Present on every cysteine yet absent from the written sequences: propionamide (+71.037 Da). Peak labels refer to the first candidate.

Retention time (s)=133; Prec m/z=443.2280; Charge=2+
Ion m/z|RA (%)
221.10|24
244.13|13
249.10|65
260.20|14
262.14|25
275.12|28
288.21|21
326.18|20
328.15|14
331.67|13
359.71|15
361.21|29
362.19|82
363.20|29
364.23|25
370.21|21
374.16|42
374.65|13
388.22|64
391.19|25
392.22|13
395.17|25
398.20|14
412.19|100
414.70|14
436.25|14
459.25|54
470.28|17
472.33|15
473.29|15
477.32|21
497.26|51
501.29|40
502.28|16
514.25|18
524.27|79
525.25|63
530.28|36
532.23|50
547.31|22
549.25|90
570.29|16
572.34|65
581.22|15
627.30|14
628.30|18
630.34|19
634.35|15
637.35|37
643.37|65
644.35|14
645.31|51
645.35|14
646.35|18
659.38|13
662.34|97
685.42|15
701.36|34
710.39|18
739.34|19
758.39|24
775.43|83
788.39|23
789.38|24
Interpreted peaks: y(2) 262.14; y(3) 361.21; y(4) 524.27; y(5) 637.35; b(2) 249.10; b(3) 362.19; b(4) 525.25; b(6) 739.34; y(2)-H2O 244.13; a(2) 221.10
Peptide: [-17.0265]-QHLYVDK
Conf.: secure
Close rivals: none close
PTMs: cyclisation to pyroglutamate on the N-terminus
Precursor error: +2.5 ppm
Source protein: Succinate--CoA ligase [ADP/GDP-forming] subunit alpha, mitochondrial (SUCLG1, P53597)
Residues: 48-54
Taxon: Homo sapiens
Order not fixed by the main ion series: Q1-H2

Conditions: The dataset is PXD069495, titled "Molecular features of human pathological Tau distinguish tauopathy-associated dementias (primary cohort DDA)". The analysed material came from Homo sapiens. Experimental condition: material: cerebral cortex; clinical group: chronic traumatic encephalopathy; extract: sarkosyl-insoluble fraction. The protease here was trypsin. Spectrometer: timsTOF Pro.